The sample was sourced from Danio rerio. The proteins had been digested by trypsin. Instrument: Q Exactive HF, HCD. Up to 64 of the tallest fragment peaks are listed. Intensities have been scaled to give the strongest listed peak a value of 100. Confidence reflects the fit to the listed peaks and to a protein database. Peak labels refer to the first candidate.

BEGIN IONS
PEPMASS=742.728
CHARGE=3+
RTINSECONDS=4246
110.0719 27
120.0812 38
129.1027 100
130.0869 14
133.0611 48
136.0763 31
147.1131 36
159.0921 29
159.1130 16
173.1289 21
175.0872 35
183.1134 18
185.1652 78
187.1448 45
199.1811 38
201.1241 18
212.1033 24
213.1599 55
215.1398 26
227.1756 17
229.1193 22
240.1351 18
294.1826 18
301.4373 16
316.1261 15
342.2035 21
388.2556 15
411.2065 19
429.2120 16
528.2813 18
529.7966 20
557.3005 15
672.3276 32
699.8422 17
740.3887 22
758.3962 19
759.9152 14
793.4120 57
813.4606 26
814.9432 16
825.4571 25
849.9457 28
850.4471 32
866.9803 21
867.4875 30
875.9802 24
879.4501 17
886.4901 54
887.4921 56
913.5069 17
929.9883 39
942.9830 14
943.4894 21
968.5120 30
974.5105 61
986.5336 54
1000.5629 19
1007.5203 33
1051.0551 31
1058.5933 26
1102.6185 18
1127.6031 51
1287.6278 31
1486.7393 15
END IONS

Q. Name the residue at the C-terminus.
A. L/I, that is, leucine or isoleucine.

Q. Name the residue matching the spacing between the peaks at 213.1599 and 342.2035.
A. It works out to 129.0436, which fits glutamate (E) (residue mass 129.0426).

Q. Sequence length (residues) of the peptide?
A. A total of 21 residues.

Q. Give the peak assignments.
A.
| m/z | ion |
|---|---|
| 159.09 | imm. W |
| 159.11 | y3^2 |
| 185.17 | a2 |
| 213.16 | b2 |
| 342.20 | b3 |
| 388.26 | y4 |
| 429.21 | internal EWL |
| 528.28 | b4 |
| 699.84 | y14-NH3^2 |
| 793.41 | y16^2 |
| 813.46 | y8 |
| 849.95 | y17^2 |
| 850.45 | y17^2 M+1 |
| 942.98 | y18^2 |
| 943.49 | y18^2 M+1 |
| 1007.52 | y19^2 |
| 1127.60 | y12 |
| 1287.63 | y13 |
| 1486.74 | y15 |

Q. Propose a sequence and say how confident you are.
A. LVEWLVAQC[+57.0215]GSAVGRPDAGKL (prob. 99%)

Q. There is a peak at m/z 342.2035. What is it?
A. m/z 342.2035: b3, the first 3 residues (LVE), charge 1+.